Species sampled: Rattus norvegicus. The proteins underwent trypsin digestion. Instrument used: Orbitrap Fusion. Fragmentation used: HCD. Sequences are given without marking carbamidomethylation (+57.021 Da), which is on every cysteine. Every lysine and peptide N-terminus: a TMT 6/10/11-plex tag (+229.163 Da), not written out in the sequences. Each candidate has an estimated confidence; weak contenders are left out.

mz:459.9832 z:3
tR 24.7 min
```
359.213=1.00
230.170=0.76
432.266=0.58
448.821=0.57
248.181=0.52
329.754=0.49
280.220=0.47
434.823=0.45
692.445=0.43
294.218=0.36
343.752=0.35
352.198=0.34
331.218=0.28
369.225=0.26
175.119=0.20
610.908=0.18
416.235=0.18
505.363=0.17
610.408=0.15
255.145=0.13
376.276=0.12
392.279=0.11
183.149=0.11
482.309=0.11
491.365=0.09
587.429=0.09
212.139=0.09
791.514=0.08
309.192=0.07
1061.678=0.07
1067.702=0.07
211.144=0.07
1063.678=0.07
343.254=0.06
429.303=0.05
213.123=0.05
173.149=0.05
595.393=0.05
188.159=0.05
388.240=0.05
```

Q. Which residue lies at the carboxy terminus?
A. R (arginine).

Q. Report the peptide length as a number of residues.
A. A total of 8 residues.

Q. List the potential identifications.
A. KVPIIPPR [0.99]

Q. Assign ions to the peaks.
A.
175.119: y1
230.170: tag ion
255.145: y2-NH3
294.218: b1²⁺
343.752: b2²⁺
352.198: y3-NH3
369.225: y3
392.279: b3²⁺
448.821: b4²⁺
482.309: y4
505.363: b5²⁺
587.429: b1
595.393: y5
692.445: y6
791.514: y7